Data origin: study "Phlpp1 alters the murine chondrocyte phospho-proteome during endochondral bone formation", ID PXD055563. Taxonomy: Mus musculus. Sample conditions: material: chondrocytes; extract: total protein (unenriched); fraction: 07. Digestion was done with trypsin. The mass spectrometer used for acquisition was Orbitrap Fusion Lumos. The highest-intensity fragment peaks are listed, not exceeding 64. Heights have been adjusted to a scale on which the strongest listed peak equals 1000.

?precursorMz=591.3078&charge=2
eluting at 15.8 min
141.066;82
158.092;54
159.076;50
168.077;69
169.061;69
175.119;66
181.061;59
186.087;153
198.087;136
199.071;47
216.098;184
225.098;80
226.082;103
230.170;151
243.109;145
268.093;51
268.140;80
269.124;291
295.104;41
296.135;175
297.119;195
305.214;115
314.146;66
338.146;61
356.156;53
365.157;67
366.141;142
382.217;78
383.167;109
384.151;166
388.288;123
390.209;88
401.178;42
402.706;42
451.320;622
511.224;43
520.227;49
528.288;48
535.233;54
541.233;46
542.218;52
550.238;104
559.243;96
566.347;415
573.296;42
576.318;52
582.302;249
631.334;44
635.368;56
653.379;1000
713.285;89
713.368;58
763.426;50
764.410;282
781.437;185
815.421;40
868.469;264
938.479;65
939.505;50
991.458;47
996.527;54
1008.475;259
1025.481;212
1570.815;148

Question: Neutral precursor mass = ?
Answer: (m/z − 1.00728) × 2 = 1180.601 Da.

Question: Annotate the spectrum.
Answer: [(451.320, "y1+"), (566.347, "y2+"), (653.379, "y3+"), (781.437, "y4+"), (868.469, "y5+"), (939.505, "y6+"), (996.527, "y7+"), (186.087, "b2+"), (243.109, "b3+"), (314.146, "b4+"), (401.178, "b5+"), (635.368, "y3-H2O+"), (763.426, "y4-H2O+"), (764.410, "y4-NH3+"), (382.217, "y4-H2O++"), (168.077, "b2-H2O+"), (169.061, "b2-NH3+"), (225.098, "b3-H2O+"), (226.082, "b3-NH3+"), (296.135, "b4-H2O+"), (297.119, "b4-NH3+"), (383.167, "b5-H2O+"), (384.151, "b5-NH3+"), (511.224, "b6-H2O+"), (713.285, "b8-H2O+"), (158.092, "a2+"), (582.302, "prec-H2O++"), (141.066, "int. AS-H2O"), (159.076, "int. AS"), (198.087, "int. SQ-H2O"), (216.098, "int. SQ"), (305.214, "cleaved tag")]

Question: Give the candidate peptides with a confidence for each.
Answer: QGGASQSDK[TMTpro]
Estimated confidence: firm, 99%